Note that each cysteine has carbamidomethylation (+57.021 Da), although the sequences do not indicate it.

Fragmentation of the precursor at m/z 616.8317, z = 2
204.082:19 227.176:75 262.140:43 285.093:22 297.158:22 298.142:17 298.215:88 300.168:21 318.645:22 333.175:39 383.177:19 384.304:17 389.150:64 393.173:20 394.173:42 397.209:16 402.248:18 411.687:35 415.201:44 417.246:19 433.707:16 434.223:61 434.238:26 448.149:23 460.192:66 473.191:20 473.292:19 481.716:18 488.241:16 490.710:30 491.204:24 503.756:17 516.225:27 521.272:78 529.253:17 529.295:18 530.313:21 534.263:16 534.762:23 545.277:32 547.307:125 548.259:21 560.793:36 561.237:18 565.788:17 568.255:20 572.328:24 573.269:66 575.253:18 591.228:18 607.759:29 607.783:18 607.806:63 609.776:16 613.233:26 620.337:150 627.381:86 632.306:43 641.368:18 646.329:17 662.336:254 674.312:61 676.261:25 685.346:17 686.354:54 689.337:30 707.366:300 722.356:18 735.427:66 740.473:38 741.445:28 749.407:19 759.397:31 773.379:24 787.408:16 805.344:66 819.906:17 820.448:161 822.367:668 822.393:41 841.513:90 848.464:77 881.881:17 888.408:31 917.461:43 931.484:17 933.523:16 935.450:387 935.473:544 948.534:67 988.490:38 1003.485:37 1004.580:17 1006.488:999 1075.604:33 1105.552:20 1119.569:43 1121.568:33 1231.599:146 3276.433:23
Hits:
* LLAICDITADK [0.99]
Matched intensity: 46%
Residues whose order the peaks leave open: D10-K11
Annotation: y9 1006.488, y7 822.367, y8 935.450, y6 662.336, y5 547.307, b3 298.215, b2 227.176, y7-NH3 805.344, ICD internal 389.150, y4 434.223, b6 686.354, y2 262.140, y10 1119.569, y3 333.175, y9-H2O 988.490, y7^2 411.687, y5-H2O 529.295
Probable second peptide in the scan: LWDLSVGTSTR [z=2] - b3 415.201, y5 521.272, y6 620.337, y7 707.366, y8 820.448, y9 935.473

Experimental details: Organism: Adineta vaga. The sample: material: whole animal soluble protein extract. Protease for the digest: trypsin. Spectra were acquired on timsTOF Pro.